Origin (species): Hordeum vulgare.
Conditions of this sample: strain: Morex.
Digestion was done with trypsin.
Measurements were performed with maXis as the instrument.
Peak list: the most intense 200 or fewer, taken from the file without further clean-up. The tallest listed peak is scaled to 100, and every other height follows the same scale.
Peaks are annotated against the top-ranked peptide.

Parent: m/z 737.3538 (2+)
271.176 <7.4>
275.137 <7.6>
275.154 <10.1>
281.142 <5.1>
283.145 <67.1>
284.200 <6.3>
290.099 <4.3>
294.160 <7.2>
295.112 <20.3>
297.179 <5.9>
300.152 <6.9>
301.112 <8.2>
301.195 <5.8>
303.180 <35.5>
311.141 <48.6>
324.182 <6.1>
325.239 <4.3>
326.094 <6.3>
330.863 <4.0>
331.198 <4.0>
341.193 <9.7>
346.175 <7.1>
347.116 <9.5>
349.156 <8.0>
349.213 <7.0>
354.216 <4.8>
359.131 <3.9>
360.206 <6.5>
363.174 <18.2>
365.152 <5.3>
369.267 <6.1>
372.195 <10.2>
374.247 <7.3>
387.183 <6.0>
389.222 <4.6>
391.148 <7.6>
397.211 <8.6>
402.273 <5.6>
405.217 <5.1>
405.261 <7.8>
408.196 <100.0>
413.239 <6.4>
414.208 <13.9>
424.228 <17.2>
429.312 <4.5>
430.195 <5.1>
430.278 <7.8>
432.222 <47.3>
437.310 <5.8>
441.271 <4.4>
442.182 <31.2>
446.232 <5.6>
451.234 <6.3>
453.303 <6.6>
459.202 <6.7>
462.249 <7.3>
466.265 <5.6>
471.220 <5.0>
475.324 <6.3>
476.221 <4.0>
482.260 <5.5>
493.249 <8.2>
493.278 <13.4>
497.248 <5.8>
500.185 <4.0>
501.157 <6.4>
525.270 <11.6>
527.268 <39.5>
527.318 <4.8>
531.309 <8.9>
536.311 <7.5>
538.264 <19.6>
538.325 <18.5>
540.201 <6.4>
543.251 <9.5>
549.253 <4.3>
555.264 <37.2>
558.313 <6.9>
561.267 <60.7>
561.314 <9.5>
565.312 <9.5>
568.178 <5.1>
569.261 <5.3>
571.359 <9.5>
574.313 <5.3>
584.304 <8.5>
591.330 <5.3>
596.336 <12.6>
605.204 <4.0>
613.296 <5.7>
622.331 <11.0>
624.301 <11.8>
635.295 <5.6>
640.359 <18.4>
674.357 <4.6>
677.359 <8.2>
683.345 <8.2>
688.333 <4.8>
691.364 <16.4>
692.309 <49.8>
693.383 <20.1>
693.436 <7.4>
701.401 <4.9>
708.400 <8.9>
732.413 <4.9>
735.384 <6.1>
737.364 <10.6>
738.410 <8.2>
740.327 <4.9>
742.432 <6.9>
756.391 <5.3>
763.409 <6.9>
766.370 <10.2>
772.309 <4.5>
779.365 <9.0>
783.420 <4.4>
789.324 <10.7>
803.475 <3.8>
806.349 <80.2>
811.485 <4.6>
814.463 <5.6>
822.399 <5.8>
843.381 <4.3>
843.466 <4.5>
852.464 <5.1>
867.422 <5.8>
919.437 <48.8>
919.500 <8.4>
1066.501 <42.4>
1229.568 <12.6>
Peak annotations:
y2 303.180
y3 432.222
y4 561.267
y5 692.309
y6 806.349
y7 919.437
y8 1066.501
y9 1229.568
b3 408.196
b4 555.264
y3-H2O 414.208
y4-H2O 543.251
y6-NH3 789.324
a4 527.268
int(YFL) 424.228
int(MYF) 442.182
Putative peptide: LMYFLNMEEQR, probability 99%
Mass error: +9.4 ppm; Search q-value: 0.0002; Taxon: Hordeum vulgare; Observed mass: 1472.693 Da